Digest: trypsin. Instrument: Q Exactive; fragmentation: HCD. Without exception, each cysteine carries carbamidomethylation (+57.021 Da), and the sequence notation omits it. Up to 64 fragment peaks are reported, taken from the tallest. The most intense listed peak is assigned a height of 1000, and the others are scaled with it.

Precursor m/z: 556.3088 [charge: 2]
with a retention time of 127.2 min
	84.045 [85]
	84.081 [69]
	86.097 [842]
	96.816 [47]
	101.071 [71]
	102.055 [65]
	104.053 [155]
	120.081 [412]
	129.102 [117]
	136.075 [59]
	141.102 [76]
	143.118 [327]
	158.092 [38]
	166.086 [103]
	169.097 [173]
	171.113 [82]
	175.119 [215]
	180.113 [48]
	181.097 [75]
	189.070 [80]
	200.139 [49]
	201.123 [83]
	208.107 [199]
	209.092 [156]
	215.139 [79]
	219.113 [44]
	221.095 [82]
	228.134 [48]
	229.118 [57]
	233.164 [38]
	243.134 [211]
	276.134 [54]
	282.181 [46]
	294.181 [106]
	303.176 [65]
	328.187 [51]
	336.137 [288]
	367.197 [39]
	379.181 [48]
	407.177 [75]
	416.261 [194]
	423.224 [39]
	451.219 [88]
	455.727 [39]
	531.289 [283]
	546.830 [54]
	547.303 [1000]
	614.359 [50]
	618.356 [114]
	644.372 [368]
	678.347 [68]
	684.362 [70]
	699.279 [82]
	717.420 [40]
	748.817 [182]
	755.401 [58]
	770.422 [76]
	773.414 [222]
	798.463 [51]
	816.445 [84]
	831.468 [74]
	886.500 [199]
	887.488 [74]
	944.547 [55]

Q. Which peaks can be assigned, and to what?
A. 175.119 is y1, 303.176 is y2, 416.261 is y3, 531.289 is y4, 644.372 is y5, 773.414 is y6, 886.500 is y7, 158.092 is y1-17, 755.401 is y6-18, 208.107 is b2-18, 209.092 is b2-17, 451.219 is b4-17, 678.347 is b6-18, 101.071 is a1, 547.303 is p-18(2+), 201.123 is int LD-28, 215.139 is int LE-28, 229.118 is int LD, 243.134 is int LE, 84.045 is imm. E-18, 86.097 is imm. L/I, 102.055 is imm. E

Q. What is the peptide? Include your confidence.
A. QPLELDLQR, confident

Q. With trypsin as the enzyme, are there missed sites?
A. Missed sites: 0.

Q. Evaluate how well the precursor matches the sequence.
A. Taking 556.3089 as the calculated m/z, the error equals -0.2 ppm.